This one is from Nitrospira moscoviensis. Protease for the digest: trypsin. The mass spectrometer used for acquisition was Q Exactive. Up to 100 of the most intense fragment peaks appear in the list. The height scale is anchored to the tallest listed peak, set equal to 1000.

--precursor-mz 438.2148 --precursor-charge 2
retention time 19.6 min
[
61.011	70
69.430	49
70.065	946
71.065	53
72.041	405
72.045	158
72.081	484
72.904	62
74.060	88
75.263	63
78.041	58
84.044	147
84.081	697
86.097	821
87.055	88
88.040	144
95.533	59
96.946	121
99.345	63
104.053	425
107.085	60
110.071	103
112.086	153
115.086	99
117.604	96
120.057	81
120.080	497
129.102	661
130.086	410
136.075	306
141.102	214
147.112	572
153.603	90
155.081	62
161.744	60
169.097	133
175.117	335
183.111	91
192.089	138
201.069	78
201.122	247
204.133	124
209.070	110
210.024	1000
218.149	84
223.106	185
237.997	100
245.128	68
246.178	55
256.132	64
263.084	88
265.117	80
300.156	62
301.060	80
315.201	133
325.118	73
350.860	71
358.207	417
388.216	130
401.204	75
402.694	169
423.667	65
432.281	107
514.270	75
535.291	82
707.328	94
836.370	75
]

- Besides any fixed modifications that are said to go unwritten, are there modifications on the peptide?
  No, none to report.

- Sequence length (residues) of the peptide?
  The peptide has 9 residues.

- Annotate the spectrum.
  147.112 -> y1; 204.133 -> y2; 388.216 -> y4; 535.291 -> y5; 707.328 -> y7; 402.694 -> y8^2; 169.097 -> b2; 129.102 -> y1-18; 130.086 -> y1-17; 141.102 -> a2; 70.065 -> imm P; 84.081 -> imm K-17; 88.040 -> imm D; 120.080 -> imm F

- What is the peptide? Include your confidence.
    APGDFPSGK (99%)

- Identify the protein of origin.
  3-demethylubiquinone-9 3-methyltransferase (NITMOv2_0450, A0A0K2G7D2), residues 40 to 48.

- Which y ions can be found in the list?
  y1, y2, y4, y5, y7 and y8.

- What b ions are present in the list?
  b2.

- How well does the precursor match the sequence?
  The calculated value is m/z 438.2165, and the resulting error is -3.9 ppm.